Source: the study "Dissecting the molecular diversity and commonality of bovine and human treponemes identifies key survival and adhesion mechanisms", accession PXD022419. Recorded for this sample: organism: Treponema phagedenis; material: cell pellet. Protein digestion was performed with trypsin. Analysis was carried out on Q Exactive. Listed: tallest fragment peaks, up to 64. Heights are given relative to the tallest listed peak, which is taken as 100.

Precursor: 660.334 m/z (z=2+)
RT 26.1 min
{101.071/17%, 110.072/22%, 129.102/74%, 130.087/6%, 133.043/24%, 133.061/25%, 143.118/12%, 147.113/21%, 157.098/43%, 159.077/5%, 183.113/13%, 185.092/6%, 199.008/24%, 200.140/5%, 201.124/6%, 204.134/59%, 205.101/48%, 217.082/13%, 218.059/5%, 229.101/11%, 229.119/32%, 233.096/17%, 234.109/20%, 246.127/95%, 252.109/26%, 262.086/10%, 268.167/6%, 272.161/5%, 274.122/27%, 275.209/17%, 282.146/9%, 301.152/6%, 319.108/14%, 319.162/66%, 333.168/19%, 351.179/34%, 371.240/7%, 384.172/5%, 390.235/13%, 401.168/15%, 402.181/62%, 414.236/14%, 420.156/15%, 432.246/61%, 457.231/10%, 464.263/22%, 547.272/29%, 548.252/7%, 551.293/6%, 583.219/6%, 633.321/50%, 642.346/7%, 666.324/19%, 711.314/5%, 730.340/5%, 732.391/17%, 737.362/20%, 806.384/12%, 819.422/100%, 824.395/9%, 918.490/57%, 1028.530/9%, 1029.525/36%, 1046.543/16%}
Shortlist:
  C[Carbamidomethyl]LQVSVGADDKK, 0.99
Mods: carbamidomethylation on C1
Formula: C54H94N16O20S
Theoretical neutral mass: 1318.6551 Da
Cleavages seen: 8 of 11
Observed mass: 1318.653 Da
Peptide ends: one end was not made by the enzyme
Interpreted peaks:
{101.071/17% = imm(Q), 110.072/22% = unassigned, 129.102/74% = y1-18, 130.087/6% = y1-17, 133.043/24% = a1, 133.061/25% = unassigned, 143.118/12% = unassigned, 147.113/21% = y1, 157.098/43% = unassigned, 159.077/5% = unassigned, 183.113/13% = unassigned, 185.092/6% = unassigned, 199.008/24% = unassigned, 200.140/5% = unassigned, 201.124/6% = unassigned, 204.134/59% = unassigned, 205.101/48% = unassigned, 217.082/13% = unassigned, 218.059/5% = unassigned, 229.101/11% = unassigned, 229.119/32% = unassigned, 233.096/17% = unassigned, 234.109/20% = unassigned, 246.127/95% = a2, 252.109/26% = unassigned, 262.086/10% = unassigned, 268.167/6% = unassigned, 272.161/5% = unassigned, 274.122/27% = b2, 275.209/17% = y2, 282.146/9% = unassigned, 301.152/6% = unassigned, 319.108/14% = unassigned, 319.162/66% = unassigned, 333.168/19% = unassigned, 351.179/34% = unassigned, 371.240/7% = unassigned, 384.172/5% = b3-18, 390.235/13% = y3, 401.168/15% = unassigned, 402.181/62% = b3, 414.236/14% = int. QVSV, 420.156/15% = unassigned, 432.246/61% = unassigned, 457.231/10% = unassigned, 464.263/22% = unassigned, 547.272/29% = unassigned, 548.252/7% = unassigned, 551.293/6% = unassigned, 583.219/6% = unassigned, 633.321/50% = y6, 642.346/7% = unassigned, 666.324/19% = unassigned, 711.314/5% = unassigned, 730.340/5% = unassigned, 732.391/17% = y7, 737.362/20% = unassigned, 806.384/12% = unassigned, 819.422/100% = y8, 824.395/9% = unassigned, 918.490/57% = y9, 1028.530/9% = y10-18, 1029.525/36% = y10-17, 1046.543/16% = y10}